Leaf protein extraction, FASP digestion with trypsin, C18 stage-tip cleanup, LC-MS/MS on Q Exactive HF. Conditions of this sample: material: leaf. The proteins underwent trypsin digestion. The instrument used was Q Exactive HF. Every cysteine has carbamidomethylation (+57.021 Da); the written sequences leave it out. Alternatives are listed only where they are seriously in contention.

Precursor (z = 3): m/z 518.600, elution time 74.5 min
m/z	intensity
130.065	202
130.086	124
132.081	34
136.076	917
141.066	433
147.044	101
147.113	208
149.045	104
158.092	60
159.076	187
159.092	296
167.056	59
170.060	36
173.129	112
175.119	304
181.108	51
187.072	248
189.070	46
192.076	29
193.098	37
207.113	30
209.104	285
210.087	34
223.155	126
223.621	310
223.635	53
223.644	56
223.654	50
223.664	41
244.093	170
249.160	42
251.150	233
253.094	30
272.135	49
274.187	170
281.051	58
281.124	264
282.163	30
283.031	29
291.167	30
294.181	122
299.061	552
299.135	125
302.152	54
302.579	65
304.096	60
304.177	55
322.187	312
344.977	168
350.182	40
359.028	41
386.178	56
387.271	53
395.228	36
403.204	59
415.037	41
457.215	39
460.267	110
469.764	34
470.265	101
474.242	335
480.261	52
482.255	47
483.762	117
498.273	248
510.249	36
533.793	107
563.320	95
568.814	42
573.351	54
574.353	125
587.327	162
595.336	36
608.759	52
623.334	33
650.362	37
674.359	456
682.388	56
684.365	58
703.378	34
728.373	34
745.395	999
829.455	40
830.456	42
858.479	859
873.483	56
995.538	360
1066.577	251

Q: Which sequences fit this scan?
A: ADGMIAHLASLANNR
Assignment confidence: high

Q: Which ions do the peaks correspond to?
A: y(7) (745.395) | y(8) (858.479) | y(6) (674.359) | y(9) (995.538) | y(4) (474.242) | internal IAH (322.187) | y(1) (175.119) | y(10) (1066.577) | b(2) (187.072) | y(9)(2+) (498.273) | a(2) (159.076) | b(3) (244.093) | y(5) (587.327) | y(10)(2+) (533.793) | y(1)-NH3 (158.092) | internal DGM (304.096) | y(3) (403.204) | y(13)(2+) (684.365) | y(3)-NH3 (386.178) | internal GMI (302.152) | y(2)-NH3 (272.135) | y(4)-NH3 (457.215) | y(7)-NH3 (728.373)

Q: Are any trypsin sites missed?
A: The peptide contains none.

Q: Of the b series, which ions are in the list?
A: b2 and b3.

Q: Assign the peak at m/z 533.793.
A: The ion y(10)(2+) gives the peak at m/z 533.793; it corresponds to the last 10 residues (AHLASLANNR), charge 2+.